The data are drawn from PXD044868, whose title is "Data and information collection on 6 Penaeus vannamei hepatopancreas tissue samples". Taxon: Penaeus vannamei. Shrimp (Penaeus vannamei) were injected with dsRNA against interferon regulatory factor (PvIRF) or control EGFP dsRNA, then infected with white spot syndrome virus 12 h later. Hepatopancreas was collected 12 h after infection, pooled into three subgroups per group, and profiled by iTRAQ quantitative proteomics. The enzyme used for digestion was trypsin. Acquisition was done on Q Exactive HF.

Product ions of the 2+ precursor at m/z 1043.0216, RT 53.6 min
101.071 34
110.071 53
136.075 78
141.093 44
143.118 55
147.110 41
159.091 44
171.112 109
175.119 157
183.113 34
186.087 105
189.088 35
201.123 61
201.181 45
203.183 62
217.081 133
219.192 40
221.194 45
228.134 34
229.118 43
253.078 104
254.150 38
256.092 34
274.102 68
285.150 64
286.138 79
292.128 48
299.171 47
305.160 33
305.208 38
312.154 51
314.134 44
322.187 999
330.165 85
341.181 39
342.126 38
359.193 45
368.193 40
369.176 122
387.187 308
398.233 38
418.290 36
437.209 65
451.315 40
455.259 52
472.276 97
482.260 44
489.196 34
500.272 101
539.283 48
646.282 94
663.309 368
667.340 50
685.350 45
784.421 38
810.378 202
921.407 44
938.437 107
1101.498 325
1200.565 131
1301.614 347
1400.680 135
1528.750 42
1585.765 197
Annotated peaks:
  175.12 y1+ +R
  322.19 y2+ +F
  437.21 y3+ +D
  663.31 y5+ +PE
  810.38 y6+ +F
  938.44 y7+ +Q
  1101.50 y8+ +Y
  1200.57 y9+ +V
  1301.61 y10+ +T
  1400.68 y11+ +V
  1528.75 y12+ +Q
  1585.77 y13+ +G
  217.08 b2+ +TD
  330.17 b3+ +L
  387.19 b4+ +G
  500.27 b5+ +I
  685.35 b7+ +GQ
  784.42 b8+ +V
  305.16 y2-NH3+
  646.28 y5-NH3+
  921.41 y7-NH3+
  312.15 b3-H2O+
  369.18 b4-H2O+
  482.26 b5-H2O+
  539.28 b6-H2O+
  667.34 b7-H2O+
  189.09 a2+
  359.19 a4+
  472.28 a5+
  143.12 LG-CO internal
  171.11 LG internal
  183.11 VT-H2O internal
  186.09 GQ internal
  201.12 VT internal
  228.13 QV internal
  229.12 DL internal
  286.14 DLG internal
  292.13 YQ internal
  299.17 IGQ internal
  342.13 PED internal
  489.20 FPED internal
  101.07 imm Q
  136.08 imm Y
ID: TDLGIGQVTVYQFPEDFR
Match probability: 99%
PTMs: none
Chemical formula: C95H141N23O30
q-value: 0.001
Protein match: VCBS repeat-containing protein (C7M84_000902, A0A423TV81)
Location: 258-275